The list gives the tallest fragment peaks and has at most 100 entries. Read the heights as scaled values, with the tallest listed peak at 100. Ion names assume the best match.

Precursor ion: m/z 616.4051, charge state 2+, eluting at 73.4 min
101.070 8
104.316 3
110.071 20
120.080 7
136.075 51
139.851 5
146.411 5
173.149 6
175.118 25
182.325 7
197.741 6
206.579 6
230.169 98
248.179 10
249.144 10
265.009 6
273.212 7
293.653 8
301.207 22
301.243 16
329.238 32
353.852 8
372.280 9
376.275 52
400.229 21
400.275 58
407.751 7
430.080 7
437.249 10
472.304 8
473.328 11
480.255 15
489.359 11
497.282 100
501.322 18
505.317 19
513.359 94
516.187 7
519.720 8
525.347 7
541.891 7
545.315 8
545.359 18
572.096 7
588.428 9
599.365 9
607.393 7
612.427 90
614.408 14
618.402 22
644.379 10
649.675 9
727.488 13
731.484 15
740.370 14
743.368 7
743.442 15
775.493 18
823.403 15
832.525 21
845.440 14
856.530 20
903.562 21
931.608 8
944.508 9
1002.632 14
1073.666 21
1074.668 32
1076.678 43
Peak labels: 376.275 = y1 +K[TMT6plex]; 505.317 = y2 +E; 618.402 = y3 +I; 731.484 = y4 +I; 832.525 = y5 +T; 931.608 = y6 +V; 301.207 = b1 +[TMT6plex]-A; 400.275 = b2 +V; 501.322 = b3 +T; 614.408 = b4 +I; 727.488 = b5 +I; 856.530 = b6 +E; 273.212 = a1; 372.280 = a2; 473.328 = a3; 607.393 = precursor-H2O++; 230.169 = cleaved tag
Top candidate: [TMT6plex]-AVTIIEK[TMT6plex] 99%
Molecular formula: C51[13C]8H104N10[15N]2O15
Bond coverage: 6 of 6
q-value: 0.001
Protein: Spectrin repeat containing nuclear envelope protein 2 (SYNE2, A0ABI7ZTI8)
Location: 3209-3215
Protein's organism: Felis catus
Measured neutral mass: 1230.796 Da
Order taken from the database: none

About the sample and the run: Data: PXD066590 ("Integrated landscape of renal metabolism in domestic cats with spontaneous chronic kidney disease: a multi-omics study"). The sample comes from Felis catus. Recorded for this sample: material: kidney cortex. Enzymatic digestion was performed using trypsin. These spectra were measured on Orbitrap Fusion Lumos.